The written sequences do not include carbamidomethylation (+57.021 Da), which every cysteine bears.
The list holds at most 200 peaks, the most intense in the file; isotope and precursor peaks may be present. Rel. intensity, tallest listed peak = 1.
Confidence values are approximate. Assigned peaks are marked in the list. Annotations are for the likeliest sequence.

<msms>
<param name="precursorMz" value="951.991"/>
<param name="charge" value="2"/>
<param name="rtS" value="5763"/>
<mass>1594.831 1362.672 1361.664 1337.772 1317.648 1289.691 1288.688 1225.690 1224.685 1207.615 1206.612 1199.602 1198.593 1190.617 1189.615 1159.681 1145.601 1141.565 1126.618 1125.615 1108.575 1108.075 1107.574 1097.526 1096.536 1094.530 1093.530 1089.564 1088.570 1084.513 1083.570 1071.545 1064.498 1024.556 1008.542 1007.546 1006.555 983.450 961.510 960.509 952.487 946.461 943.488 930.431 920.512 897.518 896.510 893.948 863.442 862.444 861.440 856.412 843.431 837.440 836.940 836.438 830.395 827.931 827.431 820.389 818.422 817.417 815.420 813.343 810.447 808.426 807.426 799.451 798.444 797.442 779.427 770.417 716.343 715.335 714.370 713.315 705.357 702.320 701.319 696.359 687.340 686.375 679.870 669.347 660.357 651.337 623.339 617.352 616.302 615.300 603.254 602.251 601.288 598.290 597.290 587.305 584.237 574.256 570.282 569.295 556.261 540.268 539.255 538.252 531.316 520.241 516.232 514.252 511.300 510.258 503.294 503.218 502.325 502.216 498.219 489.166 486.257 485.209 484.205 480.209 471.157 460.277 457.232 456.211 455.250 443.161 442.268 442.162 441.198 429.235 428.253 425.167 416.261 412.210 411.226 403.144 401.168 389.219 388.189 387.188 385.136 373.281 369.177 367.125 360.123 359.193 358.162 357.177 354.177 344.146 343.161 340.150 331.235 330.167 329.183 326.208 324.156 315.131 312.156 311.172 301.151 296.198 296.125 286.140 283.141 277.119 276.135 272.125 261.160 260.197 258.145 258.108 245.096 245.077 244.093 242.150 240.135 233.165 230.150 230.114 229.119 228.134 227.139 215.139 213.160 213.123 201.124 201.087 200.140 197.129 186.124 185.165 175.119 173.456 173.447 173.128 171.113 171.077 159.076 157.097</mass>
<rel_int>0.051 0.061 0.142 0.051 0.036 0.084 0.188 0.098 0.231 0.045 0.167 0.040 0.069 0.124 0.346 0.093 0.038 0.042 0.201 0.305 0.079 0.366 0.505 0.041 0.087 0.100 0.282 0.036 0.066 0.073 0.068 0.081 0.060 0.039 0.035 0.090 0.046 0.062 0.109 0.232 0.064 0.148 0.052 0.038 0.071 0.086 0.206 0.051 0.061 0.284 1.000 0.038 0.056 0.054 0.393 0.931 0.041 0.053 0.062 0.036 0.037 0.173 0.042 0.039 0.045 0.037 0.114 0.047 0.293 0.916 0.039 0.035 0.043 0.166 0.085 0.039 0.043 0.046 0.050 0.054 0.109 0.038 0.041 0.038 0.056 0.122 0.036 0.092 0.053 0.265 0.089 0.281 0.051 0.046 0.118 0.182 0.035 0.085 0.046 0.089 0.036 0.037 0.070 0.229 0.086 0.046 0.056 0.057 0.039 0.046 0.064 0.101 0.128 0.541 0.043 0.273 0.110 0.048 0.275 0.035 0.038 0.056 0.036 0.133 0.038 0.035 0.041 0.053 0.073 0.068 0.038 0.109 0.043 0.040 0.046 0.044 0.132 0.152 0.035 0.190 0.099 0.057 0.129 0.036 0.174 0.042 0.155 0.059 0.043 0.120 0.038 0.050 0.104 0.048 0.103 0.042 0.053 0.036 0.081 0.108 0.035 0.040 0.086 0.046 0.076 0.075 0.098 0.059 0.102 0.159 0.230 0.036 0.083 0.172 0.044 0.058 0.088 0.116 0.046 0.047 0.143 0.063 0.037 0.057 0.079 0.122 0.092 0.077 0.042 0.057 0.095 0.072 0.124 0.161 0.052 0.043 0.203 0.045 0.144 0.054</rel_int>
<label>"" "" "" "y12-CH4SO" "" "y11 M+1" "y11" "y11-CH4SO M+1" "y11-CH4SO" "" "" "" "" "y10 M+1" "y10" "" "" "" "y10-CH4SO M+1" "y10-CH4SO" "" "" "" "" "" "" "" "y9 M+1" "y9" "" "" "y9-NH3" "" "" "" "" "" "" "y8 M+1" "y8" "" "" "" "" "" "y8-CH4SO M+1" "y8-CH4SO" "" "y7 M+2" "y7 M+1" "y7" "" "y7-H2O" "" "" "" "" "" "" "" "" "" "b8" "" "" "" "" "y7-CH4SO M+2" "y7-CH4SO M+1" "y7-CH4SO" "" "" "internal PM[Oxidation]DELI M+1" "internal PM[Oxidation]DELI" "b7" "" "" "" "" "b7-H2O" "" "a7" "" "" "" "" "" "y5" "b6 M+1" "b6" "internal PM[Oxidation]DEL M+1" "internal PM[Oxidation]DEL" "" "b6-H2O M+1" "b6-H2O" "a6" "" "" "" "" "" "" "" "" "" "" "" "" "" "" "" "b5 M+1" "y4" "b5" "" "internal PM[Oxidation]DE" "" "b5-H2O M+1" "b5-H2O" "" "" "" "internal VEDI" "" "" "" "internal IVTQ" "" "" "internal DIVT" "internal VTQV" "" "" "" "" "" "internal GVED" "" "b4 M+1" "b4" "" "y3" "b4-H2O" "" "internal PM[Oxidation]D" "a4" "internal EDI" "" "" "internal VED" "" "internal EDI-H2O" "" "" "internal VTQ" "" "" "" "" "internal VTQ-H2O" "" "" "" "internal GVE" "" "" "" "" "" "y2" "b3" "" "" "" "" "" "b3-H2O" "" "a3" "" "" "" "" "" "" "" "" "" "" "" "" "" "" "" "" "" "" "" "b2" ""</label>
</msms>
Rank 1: TGVEDIVTQVPM[Oxidation]DELIK
Reliability: 99%
Theoretical neutral mass: 1901.9656 Da; Bond coverage: 13 of 16; Protein match: 4-phosphoerythronate dehydrogenase (pdxB, D5RE86); Protein positions: 183-199; Organism: Fusobacterium nucleatum; Neutral mass: 1901.967 Da
Probable second peptide in the scan: VAADGKYDYIFEAEALK (2+, m/z 951.98): 171.113 (b2), 242.150 (b3), 331.235 (y3), 357.177 (b4), 460.277 (y4), 531.316 (y5), 660.357 (y6), 705.357 (b7), 807.426 (y7), 820.389 (b8), 920.512 (y8), 983.450 (b9), 1083.570 (y9), 1096.536 (b10), 1198.593 (y10), 1361.664 (y11)

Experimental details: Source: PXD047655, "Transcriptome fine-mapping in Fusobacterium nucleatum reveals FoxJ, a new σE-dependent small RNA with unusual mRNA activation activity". Species of origin: Fusobacterium nucleatum subsp. nucleatum ATCC 23726. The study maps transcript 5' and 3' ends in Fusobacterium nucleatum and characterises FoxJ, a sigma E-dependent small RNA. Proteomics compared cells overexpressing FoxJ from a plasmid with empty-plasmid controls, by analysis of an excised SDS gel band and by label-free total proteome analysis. Sample details: strain: ATCC 23726; material: cells; genome: NZ_CP028109.1. The protease here was trypsin. The measurements used Orbitrap Fusion as the mass spectrometer and HCD for fragmentation.